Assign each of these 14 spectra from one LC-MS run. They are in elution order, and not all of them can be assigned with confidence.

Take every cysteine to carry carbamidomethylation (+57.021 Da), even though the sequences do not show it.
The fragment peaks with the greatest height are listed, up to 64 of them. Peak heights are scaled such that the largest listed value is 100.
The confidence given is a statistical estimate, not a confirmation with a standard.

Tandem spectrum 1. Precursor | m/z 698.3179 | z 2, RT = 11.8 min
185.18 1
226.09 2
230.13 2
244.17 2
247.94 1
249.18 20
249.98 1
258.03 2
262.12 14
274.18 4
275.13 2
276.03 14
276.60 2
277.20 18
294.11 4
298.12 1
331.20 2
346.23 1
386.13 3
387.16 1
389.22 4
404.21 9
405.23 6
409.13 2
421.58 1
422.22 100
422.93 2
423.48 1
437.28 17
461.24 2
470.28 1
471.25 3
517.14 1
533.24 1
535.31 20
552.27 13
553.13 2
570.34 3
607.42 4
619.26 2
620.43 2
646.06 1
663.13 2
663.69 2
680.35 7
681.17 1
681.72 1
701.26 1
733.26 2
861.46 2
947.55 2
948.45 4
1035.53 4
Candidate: SGESSSQLSQ(deam)EQK
Estimated probability: 0.70
Close rivals: SGESSSQLSQEQ(deam)K [0.20]
Too few site-determining ions to place the modification firmly.
Fragment assignments under the best match:
* 422.22 = y7-H2O++
* 535.31 = b6
* 404.21 = y3
* 948.45 = y8
* 274.18 = b3
* 1035.53 = y9
* 733.26 = y6
* 620.43 = y5
* 861.46 = y7

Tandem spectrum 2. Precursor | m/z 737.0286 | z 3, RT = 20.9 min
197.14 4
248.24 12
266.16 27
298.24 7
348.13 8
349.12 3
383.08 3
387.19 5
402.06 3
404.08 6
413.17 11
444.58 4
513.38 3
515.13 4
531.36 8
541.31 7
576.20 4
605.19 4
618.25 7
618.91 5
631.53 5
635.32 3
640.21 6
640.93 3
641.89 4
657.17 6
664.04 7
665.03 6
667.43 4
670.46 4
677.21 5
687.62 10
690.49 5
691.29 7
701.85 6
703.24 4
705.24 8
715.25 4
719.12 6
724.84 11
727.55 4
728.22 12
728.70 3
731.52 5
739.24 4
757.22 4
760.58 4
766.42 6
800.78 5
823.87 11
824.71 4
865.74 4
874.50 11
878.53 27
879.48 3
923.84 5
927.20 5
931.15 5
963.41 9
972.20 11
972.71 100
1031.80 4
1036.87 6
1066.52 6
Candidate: HKPVTN(deam)QVECHPYLTQEK
Estimated probability: 0.80
Close rivals: HKPVTNQ(deam)VECHPYLTQEK [0.10]
Too few site-determining ions to place the modification firmly.
Fragment assignments under the best match:
* 972.71 = y16++
* 266.16 = b2
* 878.53 = y7
* 248.24 = b2-H2O
* 823.87 = y13++
* 874.50 = y14++
* 963.41 = y16-H2O++
* 618.25 = y5
* 766.42 = y12++
* 404.08 = y3
* 879.48 = y7 iso1

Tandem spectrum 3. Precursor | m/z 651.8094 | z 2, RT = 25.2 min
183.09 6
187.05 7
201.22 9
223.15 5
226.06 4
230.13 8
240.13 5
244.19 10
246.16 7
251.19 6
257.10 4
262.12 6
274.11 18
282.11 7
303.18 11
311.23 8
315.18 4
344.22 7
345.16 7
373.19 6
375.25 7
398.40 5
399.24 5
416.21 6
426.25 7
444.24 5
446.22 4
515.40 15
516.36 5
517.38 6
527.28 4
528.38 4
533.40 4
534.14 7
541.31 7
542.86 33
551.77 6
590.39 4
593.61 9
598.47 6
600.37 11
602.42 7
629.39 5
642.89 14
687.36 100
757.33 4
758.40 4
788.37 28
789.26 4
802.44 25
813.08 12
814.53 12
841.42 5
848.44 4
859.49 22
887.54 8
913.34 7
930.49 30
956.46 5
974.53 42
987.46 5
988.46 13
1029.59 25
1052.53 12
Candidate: LCVQN(deam)SPQEAR
Estimated probability: 0.99
Chemical formula: C52H87N17O20S; Precursor error: +0.6 ppm; Order taken from the database: L1-C2, P7-Q8, E9-R11
Fragment assignments:
* 687.36 = y6
* 930.49 = y8
* 1029.59 = y9
* 802.44 = y7
* 274.11 = b2
* 515.40 = y9++
* 642.89 = prec-H2O++
* 600.37 = y5
* 375.25 = y3
* 345.16 = a3
* 344.22 = y6++
* 373.19 = b3

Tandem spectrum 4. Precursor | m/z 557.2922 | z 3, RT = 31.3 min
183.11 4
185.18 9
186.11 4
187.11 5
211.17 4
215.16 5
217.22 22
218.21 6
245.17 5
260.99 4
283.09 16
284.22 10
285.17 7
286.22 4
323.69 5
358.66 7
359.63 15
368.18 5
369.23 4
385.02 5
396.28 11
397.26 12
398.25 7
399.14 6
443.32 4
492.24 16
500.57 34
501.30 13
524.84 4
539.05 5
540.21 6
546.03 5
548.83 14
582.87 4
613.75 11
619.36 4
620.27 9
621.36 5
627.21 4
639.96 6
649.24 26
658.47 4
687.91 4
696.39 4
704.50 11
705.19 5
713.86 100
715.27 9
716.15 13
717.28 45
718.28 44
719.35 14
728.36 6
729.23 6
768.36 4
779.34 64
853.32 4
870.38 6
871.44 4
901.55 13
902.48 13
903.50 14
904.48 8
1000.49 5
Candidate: QDKTANGADVPQGVIR via the M+1 peak
Estimated probability: 0.20
Close rivals: QDKTAN(deam)GADVPQGVIR [0.05]
The 1 Da shift has two readings: isotope or deamidation.
Fragment assignments under the best match:
* 713.86 = y14++
* 500.57 = b10++
* 649.24 = y13++
* 901.55 = b9
* 613.75 = b12++
* 704.50 = y14-H2O++
* 715.27 = b7
* 1000.49 = b10
* 658.47 = b6

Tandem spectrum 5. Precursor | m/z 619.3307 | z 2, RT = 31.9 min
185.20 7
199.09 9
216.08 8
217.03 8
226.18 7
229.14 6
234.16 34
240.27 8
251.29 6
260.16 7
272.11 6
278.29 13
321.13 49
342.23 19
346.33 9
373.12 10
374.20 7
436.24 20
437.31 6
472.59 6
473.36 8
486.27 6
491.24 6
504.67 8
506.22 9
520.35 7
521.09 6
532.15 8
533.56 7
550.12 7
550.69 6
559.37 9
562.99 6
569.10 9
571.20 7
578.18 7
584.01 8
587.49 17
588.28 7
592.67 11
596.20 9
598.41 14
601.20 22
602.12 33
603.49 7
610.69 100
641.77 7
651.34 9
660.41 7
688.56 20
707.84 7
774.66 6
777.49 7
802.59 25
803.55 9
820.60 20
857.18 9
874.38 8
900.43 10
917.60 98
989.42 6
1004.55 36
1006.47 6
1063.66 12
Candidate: RLGFITNN(deam)SSK
Estimated probability: 0.99
Chemical formula: C53H88N16O18; Precursor error: +0.5 ppm; Order taken from the database: R1-I5, S10-K11
Fragment assignments:
* 610.69 = prec-H2O++
* 917.60 = b8
* 321.13 = y3
* 1004.55 = b9
* 234.16 = y2
* 802.59 = b7
* 436.24 = y4
* 688.56 = b6
* 587.49 = b5
* 1063.66 = y10-H2O or a10
* 900.43 = b8-NH3
* 803.55 = b7 iso1
* 651.34 = y6
* 559.37 = a5
* 216.08 = y2-H2O
* 660.41 = a6
* 437.31 = y4 iso1

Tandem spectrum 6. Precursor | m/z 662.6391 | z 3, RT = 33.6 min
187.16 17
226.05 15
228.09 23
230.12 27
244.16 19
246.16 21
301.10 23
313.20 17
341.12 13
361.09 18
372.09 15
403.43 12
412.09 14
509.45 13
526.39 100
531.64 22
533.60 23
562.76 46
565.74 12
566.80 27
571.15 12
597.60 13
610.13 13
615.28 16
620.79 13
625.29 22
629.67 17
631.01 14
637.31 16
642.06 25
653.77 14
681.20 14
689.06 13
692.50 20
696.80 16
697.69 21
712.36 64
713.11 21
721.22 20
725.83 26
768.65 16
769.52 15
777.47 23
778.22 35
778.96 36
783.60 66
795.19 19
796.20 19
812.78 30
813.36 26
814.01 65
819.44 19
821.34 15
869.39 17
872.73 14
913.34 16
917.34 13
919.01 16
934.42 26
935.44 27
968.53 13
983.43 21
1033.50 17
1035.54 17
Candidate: SEGEGEAATADGGAASVPGAGPK
Estimated probability: 0.90
Chemical formula: C80H128N24O35; Precursor error: -1.0 ppm; Order taken from the database: S1-D11, P22-K23
Fragment assignments:
* 526.39 = y6
* 783.60 = y9
* 712.36 = y8
* 778.96 = b18++
* 566.80 = b13++
* 301.10 = y3
* 625.29 = y7
* 246.16 = a3
* 244.16 = y2
* 372.09 = y4
* 681.20 = b16++
* 968.53 = y12
* 571.15 = b6-H2O

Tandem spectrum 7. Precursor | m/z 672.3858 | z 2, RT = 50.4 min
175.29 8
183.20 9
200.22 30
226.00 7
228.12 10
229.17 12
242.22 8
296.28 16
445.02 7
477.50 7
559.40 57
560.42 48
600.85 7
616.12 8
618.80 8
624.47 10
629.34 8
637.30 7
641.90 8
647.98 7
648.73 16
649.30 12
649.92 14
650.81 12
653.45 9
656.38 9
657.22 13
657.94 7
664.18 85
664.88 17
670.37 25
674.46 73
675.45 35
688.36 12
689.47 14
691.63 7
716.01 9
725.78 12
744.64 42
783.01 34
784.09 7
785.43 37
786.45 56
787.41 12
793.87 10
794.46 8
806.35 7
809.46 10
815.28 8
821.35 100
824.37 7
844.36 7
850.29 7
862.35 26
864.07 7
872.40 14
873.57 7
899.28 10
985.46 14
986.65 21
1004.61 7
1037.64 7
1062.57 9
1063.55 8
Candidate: RIALTDN(deam)SLIAR
Estimated probability: 0.70
Fragment assignments:
* 674.46 = y6
* 559.40 = y5
* 785.43 = b7
* 675.45 = y6 iso1
* 670.37 = b6
* 872.40 = b8
* 985.46 = b9
* 229.17 = y2-NH3
* 228.12 = y2-H2O
* 653.45 = b6-NH3
* 656.38 = y6-H2O
* 242.22 = a2
* 844.36 = a8
* 873.57 = b8 iso1

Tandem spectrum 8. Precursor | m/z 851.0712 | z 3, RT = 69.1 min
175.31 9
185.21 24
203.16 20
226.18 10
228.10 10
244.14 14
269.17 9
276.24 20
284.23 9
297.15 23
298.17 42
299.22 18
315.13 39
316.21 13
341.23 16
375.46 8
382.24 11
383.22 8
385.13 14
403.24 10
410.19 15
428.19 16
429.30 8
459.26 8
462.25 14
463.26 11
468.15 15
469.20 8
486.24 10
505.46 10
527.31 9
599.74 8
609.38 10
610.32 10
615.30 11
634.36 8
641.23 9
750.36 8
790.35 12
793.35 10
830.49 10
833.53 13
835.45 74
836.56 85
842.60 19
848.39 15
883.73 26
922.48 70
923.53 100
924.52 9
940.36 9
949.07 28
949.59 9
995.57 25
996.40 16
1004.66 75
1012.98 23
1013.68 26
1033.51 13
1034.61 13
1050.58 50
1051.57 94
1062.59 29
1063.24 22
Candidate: ENALVQMADGSQAQLAMSHLN(deam)GHK
Estimated probability: 0.98
Chemical formula: C105H171N33O37S2; Precursor error: -1.5 ppm; Order taken from the database: E1-N2, G10-L15, A16-M17, H19-N21, H23-K24
Fragment assignments:
* 923.53 = b18++
* 298.17 = b3-NH3
* 315.13 = b3
* 1062.59 = y20++
* 949.07 = y18++
* 883.73 = y17++
* 995.57 = y9
* 1012.98 = y19++
* 297.15 = b3-H2O
* 996.40 = y9 iso1
* 341.23 = y3
* 428.19 = b4
* 410.19 = b4-H2O
* 848.39 = y16++
* 244.14 = b2
* 790.35 = y15++
* 793.35 = y7
* 226.18 = b2-H2O
* 284.23 = y2
* 527.31 = b5

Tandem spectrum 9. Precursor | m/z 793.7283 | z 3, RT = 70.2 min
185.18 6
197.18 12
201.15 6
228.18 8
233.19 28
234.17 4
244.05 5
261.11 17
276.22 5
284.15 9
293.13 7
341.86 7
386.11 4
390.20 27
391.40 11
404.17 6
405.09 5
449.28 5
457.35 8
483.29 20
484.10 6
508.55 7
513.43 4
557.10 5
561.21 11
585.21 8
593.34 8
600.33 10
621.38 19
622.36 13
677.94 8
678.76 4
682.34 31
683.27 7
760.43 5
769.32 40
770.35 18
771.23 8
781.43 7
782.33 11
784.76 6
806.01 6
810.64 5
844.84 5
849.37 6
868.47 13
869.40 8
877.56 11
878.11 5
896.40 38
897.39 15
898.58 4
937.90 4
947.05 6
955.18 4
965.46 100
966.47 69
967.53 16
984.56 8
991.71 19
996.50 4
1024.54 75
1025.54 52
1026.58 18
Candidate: not identified

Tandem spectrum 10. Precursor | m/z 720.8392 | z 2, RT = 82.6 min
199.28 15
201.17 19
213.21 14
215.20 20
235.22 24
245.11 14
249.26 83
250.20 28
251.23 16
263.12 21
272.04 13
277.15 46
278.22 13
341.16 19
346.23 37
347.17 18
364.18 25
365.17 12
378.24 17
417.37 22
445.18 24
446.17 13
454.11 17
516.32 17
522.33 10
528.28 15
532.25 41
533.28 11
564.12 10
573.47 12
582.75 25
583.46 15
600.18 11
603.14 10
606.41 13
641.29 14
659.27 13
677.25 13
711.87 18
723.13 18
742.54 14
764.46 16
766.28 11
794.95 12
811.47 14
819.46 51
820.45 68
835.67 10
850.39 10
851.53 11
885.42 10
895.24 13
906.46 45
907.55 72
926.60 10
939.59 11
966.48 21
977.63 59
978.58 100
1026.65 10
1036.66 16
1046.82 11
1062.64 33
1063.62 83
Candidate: FTVDTISAGQGDVM
Estimated probability: 0.90
Chemical formula: C61H97N15O23S; Precursor error: +2.5 ppm; Order taken from the database: F1-D4, T5-A8, G9-G11, D12-M14
Fragment assignments:
* 978.58 = y10
* 249.26 = y2 or b2
* 364.18 = y3
* 445.18 = b4-H2O
* 711.87 = prec-H2O++
* 764.46 = y8 or b7
* 606.41 = y6
* 677.25 = y7 or b6
* 835.67 = b8

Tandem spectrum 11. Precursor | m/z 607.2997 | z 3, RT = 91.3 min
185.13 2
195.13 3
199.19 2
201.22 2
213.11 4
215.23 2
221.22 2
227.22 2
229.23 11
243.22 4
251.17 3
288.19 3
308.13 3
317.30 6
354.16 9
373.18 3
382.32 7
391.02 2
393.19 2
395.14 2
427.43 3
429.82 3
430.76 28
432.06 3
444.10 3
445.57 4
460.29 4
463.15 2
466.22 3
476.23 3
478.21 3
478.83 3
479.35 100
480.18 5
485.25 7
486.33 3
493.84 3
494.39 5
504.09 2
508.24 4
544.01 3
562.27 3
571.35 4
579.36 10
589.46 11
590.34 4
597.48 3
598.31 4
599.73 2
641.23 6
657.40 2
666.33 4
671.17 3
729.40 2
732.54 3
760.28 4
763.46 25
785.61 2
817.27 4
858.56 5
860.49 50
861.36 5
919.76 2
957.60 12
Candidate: STVNMEAEPTGSQGVRR via the M+1 peak
Estimated probability: 0.50
Fragment assignments:
* 479.35 = y9++
* 860.49 = y8
* 430.76 = y8++
* 957.60 = y9
* 579.36 = y11++
* 861.36 = y8 iso1
* 288.19 = b3

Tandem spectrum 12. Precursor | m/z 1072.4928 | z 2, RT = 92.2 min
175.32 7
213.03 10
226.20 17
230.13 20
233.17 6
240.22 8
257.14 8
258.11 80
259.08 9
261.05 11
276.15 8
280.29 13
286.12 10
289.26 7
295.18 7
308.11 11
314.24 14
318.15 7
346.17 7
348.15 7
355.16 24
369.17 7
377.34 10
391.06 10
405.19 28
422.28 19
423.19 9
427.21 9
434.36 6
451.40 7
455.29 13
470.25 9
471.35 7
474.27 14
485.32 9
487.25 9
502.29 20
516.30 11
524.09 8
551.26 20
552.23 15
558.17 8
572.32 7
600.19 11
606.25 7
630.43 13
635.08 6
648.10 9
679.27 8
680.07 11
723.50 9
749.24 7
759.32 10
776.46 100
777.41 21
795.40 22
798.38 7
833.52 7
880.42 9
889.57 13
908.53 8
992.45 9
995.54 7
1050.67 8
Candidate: PCFFQDISMEIPQEFQK
Estimated probability: 0.99
Chemical formula: C97H142N22O29S2; Precursor error: -2.1 ppm; Order taken from the database: P1-C2, Q5-D6, M9-E10, F15-K17
Fragment assignments:
* 776.46 = y6
* 258.11 = b2
* 405.19 = b3
* 795.40 = b6
* 551.26 = y4
* 230.13 = a2
* 422.28 = y3
* 552.23 = b4
* 889.57 = y7
* 377.34 = a3
* 880.42 = a7
* 679.27 = y5
* 257.14 = y2-H2O
* 908.53 = b7
* 995.54 = b8

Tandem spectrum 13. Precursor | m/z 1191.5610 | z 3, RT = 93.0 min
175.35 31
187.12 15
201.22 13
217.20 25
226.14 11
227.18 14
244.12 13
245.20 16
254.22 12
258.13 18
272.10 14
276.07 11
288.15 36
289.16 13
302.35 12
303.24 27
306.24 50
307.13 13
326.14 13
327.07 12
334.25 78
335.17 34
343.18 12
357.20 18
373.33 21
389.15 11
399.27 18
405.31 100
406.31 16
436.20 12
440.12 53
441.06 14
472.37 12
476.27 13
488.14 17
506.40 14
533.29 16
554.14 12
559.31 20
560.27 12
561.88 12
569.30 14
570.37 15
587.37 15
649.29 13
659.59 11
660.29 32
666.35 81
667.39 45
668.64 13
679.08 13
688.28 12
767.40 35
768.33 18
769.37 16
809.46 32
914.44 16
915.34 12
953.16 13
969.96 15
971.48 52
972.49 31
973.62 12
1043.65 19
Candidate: FWAVTAENEPTAGLFTGYPFQ(deam)CLGFTPEHQR
Estimated probability: 0.35
Fragment assignments:
* 405.31 = b3
* 666.35 = y5
* 334.25 = b2
* 440.12 = y3
* 971.48 = y8
* 306.24 = a2
* 667.39 = y5 iso1
* 767.40 = y6
* 175.35 = y1
* 972.49 = y8 iso1
* 303.24 = y2
* 1043.65 = y17++
* 768.33 = y6 iso1
* 914.44 = y7
* 406.31 = b3 iso1
* 587.37 = b5-H2O
* 569.30 = y4
* 441.06 = y3 iso1
* 476.27 = a4

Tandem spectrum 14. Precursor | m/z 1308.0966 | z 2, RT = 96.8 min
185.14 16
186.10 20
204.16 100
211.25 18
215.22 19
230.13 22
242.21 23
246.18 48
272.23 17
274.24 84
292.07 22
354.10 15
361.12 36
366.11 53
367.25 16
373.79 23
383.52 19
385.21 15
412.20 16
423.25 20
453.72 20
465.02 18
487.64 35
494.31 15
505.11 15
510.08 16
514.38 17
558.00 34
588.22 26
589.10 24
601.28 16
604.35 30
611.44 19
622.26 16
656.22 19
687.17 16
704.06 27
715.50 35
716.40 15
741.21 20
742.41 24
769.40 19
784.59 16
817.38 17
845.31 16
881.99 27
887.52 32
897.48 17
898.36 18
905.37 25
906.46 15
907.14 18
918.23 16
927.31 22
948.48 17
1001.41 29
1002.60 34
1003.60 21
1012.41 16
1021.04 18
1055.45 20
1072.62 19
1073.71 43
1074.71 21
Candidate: IYDDDFFQNLDGVANALDN(deam)IDAR
Estimated probability: 0.45
Close rivals: IYDDDFFQNLDGVAN(deam)ALDNIDAR [0.25]; IYDDDFFQN(deam)LDGVANALDNIDAR [0.10]
Too few site-determining ions to place the modification firmly.
Fragment assignments under the best match:
* 246.18 = y2
* 1073.71 = y10
* 361.12 = y3
* 1002.60 = y9
* 604.35 = b5-H2O
* 1074.71 = y10 iso1
* 1003.60 = y9 iso1
* 741.21 = a6
* 1055.45 = y10-H2O or y19++
* 769.40 = b6
* 898.36 = b7-H2O
* 817.38 = y7
* 622.26 = b5

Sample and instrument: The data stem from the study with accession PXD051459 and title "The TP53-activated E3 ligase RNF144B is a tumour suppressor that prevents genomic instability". Taxonomy: Mus musculus. The study asks which proteins the TP53 target E3 ubiquitin ligase RNF144B controls during suppression of transformation. Oncogene-expressing (E1A and HRas G12V) mouse embryonic fibroblasts carrying a control shRNA against Renilla luciferase or an shRNA against Rnf144b were compared by label-free steady-state proteomics in three biological replicates each. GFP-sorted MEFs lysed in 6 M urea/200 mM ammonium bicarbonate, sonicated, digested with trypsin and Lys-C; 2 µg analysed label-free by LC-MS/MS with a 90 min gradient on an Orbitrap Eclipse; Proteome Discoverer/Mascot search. The protein sample was treated with trypsin for digestion. Mass spectrometer: Orbitrap Eclipse. Fragmentation method: HCD. Fragment masses are of low resolution, good to about 0.5 m/z.